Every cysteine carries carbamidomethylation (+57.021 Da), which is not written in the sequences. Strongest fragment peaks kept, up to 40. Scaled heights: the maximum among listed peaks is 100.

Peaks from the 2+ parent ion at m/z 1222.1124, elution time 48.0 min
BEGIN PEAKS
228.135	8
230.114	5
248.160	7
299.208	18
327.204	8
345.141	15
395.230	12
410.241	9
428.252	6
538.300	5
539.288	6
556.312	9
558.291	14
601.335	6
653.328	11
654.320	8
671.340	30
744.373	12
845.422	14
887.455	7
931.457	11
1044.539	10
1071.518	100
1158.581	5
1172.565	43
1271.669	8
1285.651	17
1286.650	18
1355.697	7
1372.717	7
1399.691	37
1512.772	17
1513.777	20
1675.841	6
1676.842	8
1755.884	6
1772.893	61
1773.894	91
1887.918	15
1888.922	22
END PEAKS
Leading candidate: LGGVTQN(+0.98)PYLNLTPETWYFTK
P(correct): 0.99
Modifications: deamidation on N7
Monoisotopic mass: 2442.2107 Da
Mass error: -0.2 ppm
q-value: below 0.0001
Source protein: Periplasmic oligopeptide-binding protein (oppA, A0A0D8FXN5)
Position in protein: 606-626
Residues whose order the peaks leave open: L1-G3, P14-E15, T20-K21
Marked peaks:
228.135	b3
230.114	int(TQ)
248.160	y2
299.208	a4
327.204	b4
345.141	int(TQN(+0.98))
395.230	y3
410.241	b5-H2O
428.252	b5
538.300	b6-H2O
539.288	b6-NH3
556.312	b6
558.291	y4
601.335	int(PYLNL)
653.328	b7-H2O
671.340	b7
744.373	y5
845.422	y6
931.457	b9
1044.539	b10
1071.518	y8
1158.581	b11
1172.565	y9
1271.669	b12
1285.651	y10
1286.650	y10 M+1
1355.697	b13-NH3
1372.717	b13
1399.691	y11
1512.772	y12
1513.777	y12 M+1
1675.841	y13
1676.842	y13 M+1
1772.893	y14
1773.894	y14 M+1
1887.918	y15
1888.922	y15 M+1

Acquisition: Origin (species): Ferrimicrobium acidiphilum DSM 19497. Sample details: strain: DSM 19497; material: cells. The protein sample was treated with trypsin for digestion. Instrument and fragmentation method: Orbitrap Fusion, HCD.